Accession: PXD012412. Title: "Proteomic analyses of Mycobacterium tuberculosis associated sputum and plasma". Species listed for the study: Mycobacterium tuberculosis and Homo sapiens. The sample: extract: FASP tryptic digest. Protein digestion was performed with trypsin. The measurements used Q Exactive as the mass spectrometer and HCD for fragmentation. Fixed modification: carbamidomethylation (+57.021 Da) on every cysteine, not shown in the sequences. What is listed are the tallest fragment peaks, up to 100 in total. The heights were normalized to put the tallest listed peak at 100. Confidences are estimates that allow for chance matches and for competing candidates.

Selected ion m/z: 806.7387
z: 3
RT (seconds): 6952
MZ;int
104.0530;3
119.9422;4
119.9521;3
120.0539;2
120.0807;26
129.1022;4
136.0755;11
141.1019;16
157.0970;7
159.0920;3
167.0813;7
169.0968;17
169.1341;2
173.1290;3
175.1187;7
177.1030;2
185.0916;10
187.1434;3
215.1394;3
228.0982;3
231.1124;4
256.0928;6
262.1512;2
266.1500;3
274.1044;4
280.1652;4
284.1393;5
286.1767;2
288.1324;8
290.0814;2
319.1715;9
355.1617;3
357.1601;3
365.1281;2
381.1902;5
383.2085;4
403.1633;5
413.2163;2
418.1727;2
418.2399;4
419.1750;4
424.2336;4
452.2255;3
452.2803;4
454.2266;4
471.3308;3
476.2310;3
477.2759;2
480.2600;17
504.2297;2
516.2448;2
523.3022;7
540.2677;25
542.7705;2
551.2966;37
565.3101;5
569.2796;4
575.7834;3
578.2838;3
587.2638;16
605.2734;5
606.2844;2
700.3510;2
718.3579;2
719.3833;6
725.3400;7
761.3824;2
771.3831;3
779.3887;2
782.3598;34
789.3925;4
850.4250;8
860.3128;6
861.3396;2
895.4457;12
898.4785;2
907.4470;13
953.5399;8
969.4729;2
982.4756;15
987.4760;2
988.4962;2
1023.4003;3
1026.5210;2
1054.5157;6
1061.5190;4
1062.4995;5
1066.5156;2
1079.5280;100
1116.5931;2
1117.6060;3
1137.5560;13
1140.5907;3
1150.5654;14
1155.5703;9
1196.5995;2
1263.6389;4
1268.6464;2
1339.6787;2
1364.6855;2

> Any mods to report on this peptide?
None to report.

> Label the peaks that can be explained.
mz,ion
104.0530,imm. M
120.0807,imm. F
129.1022,int(VG-CO)
141.1019,a2
157.0970,int(VG)
159.0920,imm. W
167.0813,int(PS-H2O)
169.0968,b2
175.1187,y1
185.0916,int(PS)
187.1434,int(TL-CO)
215.1394,int(TL)
262.1512,y2
266.1500,b3
284.1393,int(PW)
286.1767,int(TLA)
319.1715,y3
357.1601,int(PAMG)
365.1281,int(GCF)
381.1902,int(PPW)
383.2085,int(PWV)
418.1727,int(SLGC)
418.2399,y4
424.2336,a4
452.2255,b4
480.2600,int(PPWV)
504.2297,int(PAMGF)
523.3022,a5
540.2677,y10²⁺
551.2966,b5
565.3101,y5
575.7834,y11²⁺
605.2734,int(PAMGFT)
718.3579,y20³⁺
719.3833,b7
725.3400,y6
782.3598,y7
850.4250,b8
895.4457,y8
907.4470,b9
982.4756,y9
1026.5210,a10
1054.5157,b10
1061.5190,y10-H2O
1062.4995,y10-NH3
1079.5280,y10
1137.5560,b11-H2O
1150.5654,y11
1155.5703,b11
1263.6389,y12
1268.6464,b12
1339.6787,b13
1364.6855,y13

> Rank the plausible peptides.
APPWVPAMGFTLAPSLGCFVGSR
Certainty: 0.98